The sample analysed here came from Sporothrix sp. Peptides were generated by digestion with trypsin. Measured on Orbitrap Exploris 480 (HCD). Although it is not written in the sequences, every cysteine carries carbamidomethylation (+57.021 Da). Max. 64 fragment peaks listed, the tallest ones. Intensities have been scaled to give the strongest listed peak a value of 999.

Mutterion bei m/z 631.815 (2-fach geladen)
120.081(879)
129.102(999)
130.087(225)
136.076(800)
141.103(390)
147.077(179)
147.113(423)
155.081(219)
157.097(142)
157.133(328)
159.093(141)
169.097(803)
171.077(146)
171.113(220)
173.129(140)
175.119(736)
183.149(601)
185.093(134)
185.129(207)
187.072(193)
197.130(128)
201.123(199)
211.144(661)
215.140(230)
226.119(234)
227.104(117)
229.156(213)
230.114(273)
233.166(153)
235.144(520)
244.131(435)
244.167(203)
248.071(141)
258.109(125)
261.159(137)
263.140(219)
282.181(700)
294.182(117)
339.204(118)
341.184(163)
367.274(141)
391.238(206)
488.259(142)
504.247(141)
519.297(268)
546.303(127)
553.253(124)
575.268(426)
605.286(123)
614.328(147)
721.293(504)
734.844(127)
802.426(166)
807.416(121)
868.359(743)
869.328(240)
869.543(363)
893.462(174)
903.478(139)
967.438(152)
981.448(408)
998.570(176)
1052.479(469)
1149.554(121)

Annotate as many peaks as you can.
129.10 [y1-H2O] | 120.08 [F immonium] | 868.36 [y7] | 282.18 [b3] | 211.14 [b2] | 183.15 [a2] | 721.29 [y6] | 1052.48 [y9] | 244.13 [y2-NH3] | 575.27 [y10^2+] | 147.11 [y1] | 981.45 [y8] | 130.09 [y1-NH3] | 504.25 [y4] | 261.16 [y2] | 1149.55 [y10]

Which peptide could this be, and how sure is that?
LPALFGCENNK (0.99)

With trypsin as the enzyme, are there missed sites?
None.

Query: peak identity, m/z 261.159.
Ion: y2. m/z: 261.159. Corresponds to the last 2 residues (NK), charge 1+.

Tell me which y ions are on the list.
y1, y2, y4, y6, y7, y8, y9 and y10.

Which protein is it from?
Pyruvate dehydrogenase E1 component subunit alpha (PDA1, A0ABP0BWF5, Sporothrix eucalyptigena), residues 256 to 266 (other genes whose proteins hold it: 1).